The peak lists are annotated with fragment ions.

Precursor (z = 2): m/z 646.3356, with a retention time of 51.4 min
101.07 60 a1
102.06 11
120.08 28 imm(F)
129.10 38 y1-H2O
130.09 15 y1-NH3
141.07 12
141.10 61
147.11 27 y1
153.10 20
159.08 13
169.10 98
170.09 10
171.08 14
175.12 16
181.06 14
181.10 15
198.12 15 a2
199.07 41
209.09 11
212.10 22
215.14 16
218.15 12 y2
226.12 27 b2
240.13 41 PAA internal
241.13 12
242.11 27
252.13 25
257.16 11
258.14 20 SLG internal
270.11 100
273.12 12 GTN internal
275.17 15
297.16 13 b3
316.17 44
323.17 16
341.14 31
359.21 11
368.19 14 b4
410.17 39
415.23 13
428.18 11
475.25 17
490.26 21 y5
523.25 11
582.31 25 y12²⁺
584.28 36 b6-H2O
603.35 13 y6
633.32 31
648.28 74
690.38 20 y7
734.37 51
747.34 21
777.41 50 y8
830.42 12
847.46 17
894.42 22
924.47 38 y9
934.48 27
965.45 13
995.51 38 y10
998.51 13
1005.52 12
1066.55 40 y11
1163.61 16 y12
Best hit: [Carbamidomethyl]-APAAFSSLGTNAK (80%)

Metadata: Origin (species): Chlorella vulgaris. The sample: material: whole cells; treatment: spark discharge; extract: pellet; time: directly processed. Proteolysis was carried out with trypsin. These are HCD spectra acquired on Q Exactive.